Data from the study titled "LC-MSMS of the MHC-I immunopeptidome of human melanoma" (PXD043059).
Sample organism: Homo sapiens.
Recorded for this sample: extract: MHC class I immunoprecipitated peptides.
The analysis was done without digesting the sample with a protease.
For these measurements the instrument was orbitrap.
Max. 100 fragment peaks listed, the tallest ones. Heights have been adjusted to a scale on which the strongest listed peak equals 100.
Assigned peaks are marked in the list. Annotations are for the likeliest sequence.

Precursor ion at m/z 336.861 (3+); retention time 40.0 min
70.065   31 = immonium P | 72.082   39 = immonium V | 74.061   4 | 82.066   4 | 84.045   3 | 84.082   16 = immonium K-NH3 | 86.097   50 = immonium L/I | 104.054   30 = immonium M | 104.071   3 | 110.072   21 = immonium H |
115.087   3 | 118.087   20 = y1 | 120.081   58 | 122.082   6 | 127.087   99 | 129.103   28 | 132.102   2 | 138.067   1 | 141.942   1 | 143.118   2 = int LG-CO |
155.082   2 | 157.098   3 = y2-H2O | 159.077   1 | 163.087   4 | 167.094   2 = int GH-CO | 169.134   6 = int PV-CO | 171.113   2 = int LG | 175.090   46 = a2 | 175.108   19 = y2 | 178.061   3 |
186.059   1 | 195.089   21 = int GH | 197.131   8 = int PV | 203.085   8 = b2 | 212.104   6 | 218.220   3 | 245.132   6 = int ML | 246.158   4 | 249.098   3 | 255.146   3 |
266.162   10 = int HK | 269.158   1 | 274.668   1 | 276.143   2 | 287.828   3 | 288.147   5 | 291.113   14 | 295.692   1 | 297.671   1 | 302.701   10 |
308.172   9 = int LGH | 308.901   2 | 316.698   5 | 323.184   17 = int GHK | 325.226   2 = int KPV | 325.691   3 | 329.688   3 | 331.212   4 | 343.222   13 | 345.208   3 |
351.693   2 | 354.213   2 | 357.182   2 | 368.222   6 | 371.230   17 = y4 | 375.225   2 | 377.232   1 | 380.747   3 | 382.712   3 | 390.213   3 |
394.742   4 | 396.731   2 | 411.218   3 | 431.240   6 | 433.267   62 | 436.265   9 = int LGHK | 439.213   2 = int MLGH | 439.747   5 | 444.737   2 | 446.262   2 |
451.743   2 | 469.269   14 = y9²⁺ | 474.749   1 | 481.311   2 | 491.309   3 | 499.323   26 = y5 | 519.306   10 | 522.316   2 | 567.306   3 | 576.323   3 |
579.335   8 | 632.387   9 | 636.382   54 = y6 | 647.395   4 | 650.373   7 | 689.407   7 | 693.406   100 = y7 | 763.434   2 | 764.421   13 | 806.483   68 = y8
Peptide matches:
1) AMLGHKPVGV (prob. 99%)
PTMs: none | Chemical formula: C45H77N13O11S | Share of listed intensity explained: 57% | Cleavages seen: 8 of 9 | From protein: MRG/MORF4L-binding protein (MRGBP, Q9NV56)